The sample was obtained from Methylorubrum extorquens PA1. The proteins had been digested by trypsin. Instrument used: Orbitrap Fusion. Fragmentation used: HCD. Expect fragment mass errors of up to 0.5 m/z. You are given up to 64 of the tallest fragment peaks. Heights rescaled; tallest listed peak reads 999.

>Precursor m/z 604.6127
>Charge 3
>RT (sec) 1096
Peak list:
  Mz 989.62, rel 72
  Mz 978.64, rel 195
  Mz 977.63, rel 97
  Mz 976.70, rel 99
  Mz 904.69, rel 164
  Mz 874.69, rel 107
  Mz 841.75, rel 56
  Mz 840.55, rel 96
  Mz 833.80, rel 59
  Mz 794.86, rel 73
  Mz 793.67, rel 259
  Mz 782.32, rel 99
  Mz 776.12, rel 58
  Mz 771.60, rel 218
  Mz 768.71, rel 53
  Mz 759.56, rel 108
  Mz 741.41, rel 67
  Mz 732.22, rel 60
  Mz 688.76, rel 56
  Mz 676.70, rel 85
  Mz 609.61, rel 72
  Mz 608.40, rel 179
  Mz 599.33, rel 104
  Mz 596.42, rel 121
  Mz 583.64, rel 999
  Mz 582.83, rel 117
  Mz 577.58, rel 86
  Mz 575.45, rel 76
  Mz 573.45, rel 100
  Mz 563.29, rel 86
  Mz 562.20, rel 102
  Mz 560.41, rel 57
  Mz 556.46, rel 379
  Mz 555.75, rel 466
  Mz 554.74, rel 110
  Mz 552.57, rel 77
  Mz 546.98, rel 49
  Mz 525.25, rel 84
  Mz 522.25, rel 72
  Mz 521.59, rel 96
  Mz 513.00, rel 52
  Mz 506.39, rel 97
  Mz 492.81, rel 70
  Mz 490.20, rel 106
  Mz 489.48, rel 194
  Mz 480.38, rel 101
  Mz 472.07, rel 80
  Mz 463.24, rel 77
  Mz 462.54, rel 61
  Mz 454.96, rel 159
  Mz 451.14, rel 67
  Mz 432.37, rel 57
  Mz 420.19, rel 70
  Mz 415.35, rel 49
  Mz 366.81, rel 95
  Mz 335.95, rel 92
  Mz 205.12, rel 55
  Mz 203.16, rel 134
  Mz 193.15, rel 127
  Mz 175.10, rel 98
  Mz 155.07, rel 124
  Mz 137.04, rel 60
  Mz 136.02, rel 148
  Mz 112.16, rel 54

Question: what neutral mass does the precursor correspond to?
Taking the proton mass 1.00728 off the m/z and then multiplying by 3 gives 1810.816 Da.

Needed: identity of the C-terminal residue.
The residue is arginine (R).

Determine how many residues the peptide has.
Residue count: 16.

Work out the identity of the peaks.
175.10,y1
480.38,y4
608.40,y5
771.60,y6
454.96,y7^2+
554.74,y10^2+
489.48,b4
904.69,b9
521.59,b10^2+
462.54,y4-H2O
136.02,immonium Y

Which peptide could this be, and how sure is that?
{"RGQM(ox)ESGAAHYQTFGR": "98%"}

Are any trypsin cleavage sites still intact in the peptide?
1 altogether: after R1.

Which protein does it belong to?
Uncharacterized protein (KEC54_26365, A0AAX3WGP2), residues 84 to 99; number of other genes with the same peptide: 1.

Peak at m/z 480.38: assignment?
The peak at m/z 480.38 is the ion y4, which here means the last 4 residues (TFGR), charge 1+.